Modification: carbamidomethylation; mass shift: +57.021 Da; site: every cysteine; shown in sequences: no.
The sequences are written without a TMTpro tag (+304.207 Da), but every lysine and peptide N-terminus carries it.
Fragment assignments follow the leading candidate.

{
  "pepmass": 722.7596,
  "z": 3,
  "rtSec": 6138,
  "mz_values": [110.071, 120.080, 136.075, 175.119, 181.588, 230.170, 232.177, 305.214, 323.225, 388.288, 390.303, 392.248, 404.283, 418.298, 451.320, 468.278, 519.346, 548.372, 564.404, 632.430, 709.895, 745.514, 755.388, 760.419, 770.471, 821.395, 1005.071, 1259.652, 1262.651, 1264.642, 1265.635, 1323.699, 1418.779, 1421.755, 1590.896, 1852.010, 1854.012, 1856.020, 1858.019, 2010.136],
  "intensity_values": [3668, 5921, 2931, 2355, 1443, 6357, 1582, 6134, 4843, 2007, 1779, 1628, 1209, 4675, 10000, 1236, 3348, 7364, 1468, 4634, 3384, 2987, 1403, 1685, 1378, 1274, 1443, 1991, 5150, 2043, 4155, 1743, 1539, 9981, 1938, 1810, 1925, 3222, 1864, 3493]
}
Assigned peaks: 451.320: y1 +K, 548.372: y2 +P, 1421.755: y11, 418.298: b1 +L, 519.346: b2 +T, 632.430: b3 +L, 745.514: b4 +L, 1418.779: b11, 390.303: a1, 305.214: tag ion
Candidates:
  LTLLPPTSPGDTVPK with a sodium ion in place of a proton (+21.982 Da) (unlocalised) - probable, 90%
Protein's organism: Mus musculus
Measured neutral mass: 2165.257 Da

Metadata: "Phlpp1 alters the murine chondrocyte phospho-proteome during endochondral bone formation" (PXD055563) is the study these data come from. The material is from Mus musculus. The sample: material: chondrocytes; extract: total protein (unenriched); fraction: 06. Protease for the digest: trypsin. The mass spectrometer was Orbitrap Fusion Lumos.